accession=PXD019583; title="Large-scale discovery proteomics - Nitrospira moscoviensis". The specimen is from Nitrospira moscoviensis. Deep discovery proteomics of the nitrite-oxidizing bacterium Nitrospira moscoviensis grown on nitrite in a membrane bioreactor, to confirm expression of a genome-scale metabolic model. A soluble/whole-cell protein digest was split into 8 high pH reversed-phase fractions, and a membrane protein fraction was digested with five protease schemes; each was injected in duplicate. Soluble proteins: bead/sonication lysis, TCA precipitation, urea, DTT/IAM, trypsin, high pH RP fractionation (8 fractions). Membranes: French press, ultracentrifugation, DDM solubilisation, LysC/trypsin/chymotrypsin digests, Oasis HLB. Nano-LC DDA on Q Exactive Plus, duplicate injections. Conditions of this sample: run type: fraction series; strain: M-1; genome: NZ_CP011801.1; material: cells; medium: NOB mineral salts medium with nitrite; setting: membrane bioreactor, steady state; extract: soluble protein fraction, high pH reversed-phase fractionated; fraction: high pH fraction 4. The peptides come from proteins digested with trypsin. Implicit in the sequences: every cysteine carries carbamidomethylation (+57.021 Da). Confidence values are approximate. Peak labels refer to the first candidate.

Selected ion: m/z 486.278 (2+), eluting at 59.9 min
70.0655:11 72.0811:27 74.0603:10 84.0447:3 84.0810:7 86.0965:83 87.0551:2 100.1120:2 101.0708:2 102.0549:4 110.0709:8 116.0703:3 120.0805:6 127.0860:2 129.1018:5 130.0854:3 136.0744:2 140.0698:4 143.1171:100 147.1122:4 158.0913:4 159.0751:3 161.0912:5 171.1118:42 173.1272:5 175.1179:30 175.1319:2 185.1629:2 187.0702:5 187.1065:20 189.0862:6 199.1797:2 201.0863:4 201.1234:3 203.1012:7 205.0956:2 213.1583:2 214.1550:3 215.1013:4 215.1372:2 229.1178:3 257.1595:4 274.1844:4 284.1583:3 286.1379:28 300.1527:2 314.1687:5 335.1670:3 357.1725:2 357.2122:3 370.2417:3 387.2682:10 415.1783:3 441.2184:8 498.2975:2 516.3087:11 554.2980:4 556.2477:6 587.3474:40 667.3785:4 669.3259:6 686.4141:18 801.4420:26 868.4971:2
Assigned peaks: 175.1179 [y1+], 274.1844 [y2+], 387.2682 [y3+], 516.3087 [y4+], 587.3474 [y5+], 686.4141 [y6+], 801.4420 [y7+], 171.1118 [b2+], 286.1379 [b3+], 158.0913 [y1-NH3+], 257.1595 [y2-NH3+], 370.2417 [y3-NH3+], 498.2975 [y4-H2O+], 143.1171 [a2+], 185.1629 [internal-LV-CO], 187.1065 [internal-DV-CO], 201.0863 [internal-AE], 201.1234 [internal-LD-CO], 213.1583 [internal-LV], 215.1013 [internal-DV], 229.1178 [internal-LD], 300.1527 [internal-VAE], 314.1687 [internal-AEL], 415.1783 [internal-DVAE], 72.0811 [V immonium], 84.0447 [E-H2O immonium], 86.0965 [L/I immonium], 102.0549 [E immonium]
Putative peptide: GLDVAELVR [confident]
Modifications: none | Formula: C42H74N12O14 | Intensity explained: 76% | Bonds covered: 7 of 8 | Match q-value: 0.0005 | Species: Nitrospira moscoviensis | Order not shown by the fragments: G1-L2